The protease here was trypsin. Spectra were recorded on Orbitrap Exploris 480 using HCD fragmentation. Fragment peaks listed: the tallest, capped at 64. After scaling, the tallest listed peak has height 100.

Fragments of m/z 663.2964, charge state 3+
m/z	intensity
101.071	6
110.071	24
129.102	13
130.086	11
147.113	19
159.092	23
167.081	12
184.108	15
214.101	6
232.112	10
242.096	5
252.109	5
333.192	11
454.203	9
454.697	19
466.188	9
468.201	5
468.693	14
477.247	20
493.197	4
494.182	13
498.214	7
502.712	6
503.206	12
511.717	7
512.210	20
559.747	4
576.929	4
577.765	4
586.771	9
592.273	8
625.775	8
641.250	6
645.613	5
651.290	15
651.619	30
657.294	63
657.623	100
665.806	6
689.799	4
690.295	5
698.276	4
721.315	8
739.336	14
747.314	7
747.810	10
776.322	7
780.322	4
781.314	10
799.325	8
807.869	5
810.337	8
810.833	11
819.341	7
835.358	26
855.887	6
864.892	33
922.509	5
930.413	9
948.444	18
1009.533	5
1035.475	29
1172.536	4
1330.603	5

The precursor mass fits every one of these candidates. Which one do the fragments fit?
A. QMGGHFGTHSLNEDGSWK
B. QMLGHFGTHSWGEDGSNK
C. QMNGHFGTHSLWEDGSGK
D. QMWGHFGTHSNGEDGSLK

A (QMGGHFGTHSLNEDGSWK). For the b and y ions, the match counts are 16 for A, 3 for B, 5 for C and 4 for D.

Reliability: 99%
Assignments: 101.071 -> a1; 110.071 -> Imm-H; 129.102 -> y1-H2O; 130.086 -> y1-NH3; 147.113 -> y1; 159.092 -> Imm-W; 232.112 -> a2; 242.096 -> b2-H2O; 252.109 -> GGH internal; 333.192 -> y2; 468.201 -> b9-H2O(2+); 468.693 -> b9-NH3(2+); 477.247 -> y4; 493.197 -> b5-H2O; 494.182 -> b5-NH3; 511.717 -> b10-H2O(2+); 512.210 -> b10-NH3(2+); 576.929 -> y16(3+); 577.765 -> y10-H2O(2+); 586.771 -> y10(2+); 592.273 -> y5; 625.775 -> b12-NH3(2+); 641.250 -> b6-NH3; 657.294 -> p-H2O(3+); 657.623 -> p-NH3(3+); 665.806 -> y12(2+); 689.799 -> b13-H2O(2+); 690.295 -> b13-NH3(2+); 698.276 -> b7-NH3; 721.315 -> y6; 739.336 -> y13(2+); 747.314 -> b14-H2O(2+); 747.810 -> b14-NH3(2+); 776.322 -> b15-NH3(2+); 799.325 -> b8-NH3; 807.869 -> y14(2+); 819.341 -> b16-H2O(2+); 835.358 -> y7; 855.887 -> y16-H2O(2+); 864.892 -> y16(2+); 930.413 -> y17(2+); 948.444 -> y8; 1035.475 -> y9; 1172.536 -> y10; 1330.603 -> y12